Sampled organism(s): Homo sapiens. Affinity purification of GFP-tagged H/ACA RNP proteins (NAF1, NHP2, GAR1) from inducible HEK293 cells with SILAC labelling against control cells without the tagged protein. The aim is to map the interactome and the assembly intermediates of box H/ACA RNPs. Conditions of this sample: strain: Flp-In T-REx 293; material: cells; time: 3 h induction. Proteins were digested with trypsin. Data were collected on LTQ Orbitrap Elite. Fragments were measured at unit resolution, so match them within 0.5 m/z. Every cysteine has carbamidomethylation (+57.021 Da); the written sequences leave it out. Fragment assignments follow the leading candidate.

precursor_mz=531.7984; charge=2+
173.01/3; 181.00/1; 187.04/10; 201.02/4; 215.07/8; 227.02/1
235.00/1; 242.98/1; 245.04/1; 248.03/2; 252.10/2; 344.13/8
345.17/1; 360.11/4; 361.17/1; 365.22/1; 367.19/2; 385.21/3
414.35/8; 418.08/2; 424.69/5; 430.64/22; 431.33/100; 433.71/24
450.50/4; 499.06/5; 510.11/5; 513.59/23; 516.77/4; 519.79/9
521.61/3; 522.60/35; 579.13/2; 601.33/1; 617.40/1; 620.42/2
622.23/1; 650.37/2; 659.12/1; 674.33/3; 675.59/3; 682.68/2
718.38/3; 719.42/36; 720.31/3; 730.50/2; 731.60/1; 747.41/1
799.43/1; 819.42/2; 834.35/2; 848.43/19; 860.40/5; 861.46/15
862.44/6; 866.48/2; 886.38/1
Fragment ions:
* 187.04 = a2
* 215.07 = b2
* 252.10 = y2
* 344.13 = b3
* 424.69 = y7(2+)
* 522.60 = p-H2O(2+)
* 719.42 = y6
* 720.31 = y6 isotope
* 848.43 = y7
Potential peptides:
1. TLEPQELAR[Label:13C(6)] - high, 99%
Elemental formula: C39[13C]6H77N13O16
Monoisotopic mass: 1061.5813 Da
Share of listed intensity explained: 30%
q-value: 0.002
Source protein: Ataxin-2-like protein (ATXN2L, Q8WWM7)
Precursor neutral mass: 1061.582 Da